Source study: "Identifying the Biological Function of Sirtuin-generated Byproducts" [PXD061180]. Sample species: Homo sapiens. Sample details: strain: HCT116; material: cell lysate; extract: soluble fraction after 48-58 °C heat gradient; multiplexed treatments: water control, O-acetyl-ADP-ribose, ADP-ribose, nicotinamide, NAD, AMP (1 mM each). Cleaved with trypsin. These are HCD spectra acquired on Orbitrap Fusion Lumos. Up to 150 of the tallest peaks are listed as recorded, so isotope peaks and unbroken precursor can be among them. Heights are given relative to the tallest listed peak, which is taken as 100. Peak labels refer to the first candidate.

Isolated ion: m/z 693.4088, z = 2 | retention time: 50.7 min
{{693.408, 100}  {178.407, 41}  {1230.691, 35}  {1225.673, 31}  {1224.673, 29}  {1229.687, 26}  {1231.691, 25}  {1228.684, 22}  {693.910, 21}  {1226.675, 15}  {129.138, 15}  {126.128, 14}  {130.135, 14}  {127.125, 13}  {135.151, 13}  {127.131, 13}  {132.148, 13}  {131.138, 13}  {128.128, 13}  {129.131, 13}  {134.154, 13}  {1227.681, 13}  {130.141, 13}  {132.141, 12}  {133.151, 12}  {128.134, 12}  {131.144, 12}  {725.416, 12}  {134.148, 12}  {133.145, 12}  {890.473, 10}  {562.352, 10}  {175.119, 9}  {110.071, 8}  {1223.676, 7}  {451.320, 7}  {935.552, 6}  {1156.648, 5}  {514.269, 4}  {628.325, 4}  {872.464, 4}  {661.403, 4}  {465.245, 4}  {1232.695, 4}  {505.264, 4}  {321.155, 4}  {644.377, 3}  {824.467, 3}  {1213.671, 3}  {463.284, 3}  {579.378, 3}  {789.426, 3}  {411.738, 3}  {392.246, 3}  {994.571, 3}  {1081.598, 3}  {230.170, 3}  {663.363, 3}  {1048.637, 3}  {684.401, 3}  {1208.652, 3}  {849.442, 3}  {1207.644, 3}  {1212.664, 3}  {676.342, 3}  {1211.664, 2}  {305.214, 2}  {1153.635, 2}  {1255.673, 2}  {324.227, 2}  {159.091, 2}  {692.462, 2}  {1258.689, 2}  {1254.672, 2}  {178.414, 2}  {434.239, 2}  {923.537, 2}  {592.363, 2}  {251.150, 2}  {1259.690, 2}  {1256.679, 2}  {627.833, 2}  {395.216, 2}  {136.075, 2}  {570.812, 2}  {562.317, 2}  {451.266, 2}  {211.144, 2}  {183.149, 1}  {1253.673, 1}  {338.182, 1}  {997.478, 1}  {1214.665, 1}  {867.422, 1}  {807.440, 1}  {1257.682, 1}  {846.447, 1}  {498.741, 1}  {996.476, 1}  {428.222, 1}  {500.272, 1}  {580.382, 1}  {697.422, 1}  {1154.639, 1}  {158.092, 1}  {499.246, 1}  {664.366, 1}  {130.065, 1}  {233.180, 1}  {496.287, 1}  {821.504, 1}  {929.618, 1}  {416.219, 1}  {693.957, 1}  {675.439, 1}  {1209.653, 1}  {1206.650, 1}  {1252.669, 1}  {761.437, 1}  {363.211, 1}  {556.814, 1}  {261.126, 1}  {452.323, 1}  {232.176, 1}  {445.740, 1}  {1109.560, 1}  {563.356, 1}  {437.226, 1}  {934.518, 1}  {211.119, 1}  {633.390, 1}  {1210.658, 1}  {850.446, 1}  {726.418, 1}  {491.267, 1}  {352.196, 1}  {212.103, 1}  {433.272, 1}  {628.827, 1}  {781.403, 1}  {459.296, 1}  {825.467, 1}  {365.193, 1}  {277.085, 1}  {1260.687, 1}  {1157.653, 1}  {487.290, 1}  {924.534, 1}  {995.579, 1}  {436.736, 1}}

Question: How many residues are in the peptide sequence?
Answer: The peptide is 9 residues long.

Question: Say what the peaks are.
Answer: [(126.13, "reporter ion"), (127.13, "reporter ion"), (127.13, "reporter ion"), (128.13, "reporter ion"), (128.13, "reporter ion"), (129.13, "reporter ion"), (129.14, "reporter ion"), (130.14, "reporter ion"), (130.14, "reporter ion"), (131.14, "reporter ion"), (131.14, "reporter ion"), (132.14, "reporter ion"), (132.15, "reporter ion"), (133.15, "reporter ion"), (133.15, "reporter ion"), (134.15, "reporter ion"), (134.15, "reporter ion"), (135.15, "reporter ion"), (136.08, "imm(Y)"), (158.09, "y1-NH3+"), (175.12, "y1+"), (305.21, "cleaved tag"), (321.16, "y2-NH3+"), (338.18, "y2+"), (392.25, "b1+"), (434.24, "y3-NH3+"), (451.27, "y3+"), (463.28, "b2+"), (562.35, "b3+"), (563.36, "b3+ iso1"), (644.38, "y5-NH3+"), (661.40, "y5+"), (684.40, "precursor-H2O++"), (693.41, "precursor++"), (693.91, "precursor++ iso1"), (697.42, "a4+"), (725.42, "b4+"), (726.42, "b4+ iso1"), (807.44, "y6-NH3+"), (824.47, "y6+"), (825.47, "y6+ iso1"), (923.54, "y7+"), (924.53, "y7+ iso1"), (935.55, "b6+"), (994.57, "y8+"), (995.58, "y8+ iso1"), (1048.64, "b7+")]

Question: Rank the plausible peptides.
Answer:
- (+304.21)-SAVYPLLYR, very strong

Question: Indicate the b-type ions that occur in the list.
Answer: b1, b2, b3, b4, b6 and b7.

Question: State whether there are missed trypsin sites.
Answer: No missed cleavages.

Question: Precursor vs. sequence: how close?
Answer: Compared with the calculated m/z (693.4092), the error amounts to -0.6 ppm.